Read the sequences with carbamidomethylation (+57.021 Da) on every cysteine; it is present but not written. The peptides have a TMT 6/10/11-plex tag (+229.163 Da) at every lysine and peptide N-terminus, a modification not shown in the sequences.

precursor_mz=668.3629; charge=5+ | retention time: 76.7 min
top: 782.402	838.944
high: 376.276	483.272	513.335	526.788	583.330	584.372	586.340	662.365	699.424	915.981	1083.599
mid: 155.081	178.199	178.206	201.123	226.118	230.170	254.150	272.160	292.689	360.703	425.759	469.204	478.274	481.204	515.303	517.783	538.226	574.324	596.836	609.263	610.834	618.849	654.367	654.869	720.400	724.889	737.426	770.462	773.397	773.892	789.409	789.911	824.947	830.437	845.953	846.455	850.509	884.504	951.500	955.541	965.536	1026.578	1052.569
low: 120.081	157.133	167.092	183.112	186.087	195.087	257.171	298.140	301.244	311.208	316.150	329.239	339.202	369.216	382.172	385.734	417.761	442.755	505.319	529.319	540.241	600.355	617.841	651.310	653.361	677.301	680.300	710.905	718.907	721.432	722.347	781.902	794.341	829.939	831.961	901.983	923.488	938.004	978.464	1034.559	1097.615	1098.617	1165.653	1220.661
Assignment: VADALANAAGHLDDLPGALSALSDLH[Oxidation]AHK (probable)
Modifications: oxidation on H26
Formula: C140[13C]8H239N39[15N]2O46
Calculated mass: 3336.7832 Da
Error: -1.5 ppm
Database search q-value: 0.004
Precursor neutral mass: 3336.778 Da
Assigned peaks:
376.276: y1
513.335: y2
257.171: y2²⁺
584.372: y3
292.689: y3²⁺
737.426: y4
369.216: y4²⁺
850.509: y5
425.759: y5²⁺
965.536: y6
483.272: y6²⁺
1052.569: y7
526.788: y7²⁺
1165.653: y8
583.330: y8²⁺
618.849: y9²⁺
662.365: y10²⁺
718.907: y11²⁺
329.239: b1
515.303: b3
586.340: b4
699.424: b5
770.462: b6
884.504: b7
955.541: b8
1026.578: b9
1083.599: b10
1220.661: b11
610.834: b11²⁺
724.889: b13²⁺
782.402: b14²⁺
838.944: b15²⁺
915.981: b17²⁺
951.500: b18²⁺
720.400: y4-NH3
360.703: y4-NH3²⁺
1034.559: y7-H2O
517.783: y7-H2O²⁺
574.324: y8-H2O²⁺
653.361: y10-H2O²⁺
773.397: b14-H2O²⁺
773.892: b14-NH3²⁺
829.939: b15-H2O²⁺
830.437: b15-NH3²⁺
301.244: a1
155.081: internal-PG
167.092: internal-GH-CO
183.112: internal-LS-H2O
186.087: internal-AN
195.087: internal-GH
201.123: internal-LS
226.118: internal-PGA
254.150: internal-ALS-H2O
272.160: internal-ALS
298.140: internal-LSD-H2O
316.150: internal-LSD
339.202: internal-LPGA
382.172: internal-DLH[Oxidation]
469.204: internal-SDLH[Oxidation]
481.204: internal-HLDD
230.170: whole tag

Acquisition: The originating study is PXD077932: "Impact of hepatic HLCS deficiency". Sample species: Mus musculus. Conditions of this sample: run type: fraction series; material: liver; genotype: Hlcs floxed; time: 24 h fasted; tmt mix: eGFP-injected control and iCre-injected Hlcs liver knockout; fraction: 11. The digest was prepared with trypsin. The peptide ions were fragmented by HCD; the mass spectrometer was Orbitrap Fusion Lumos.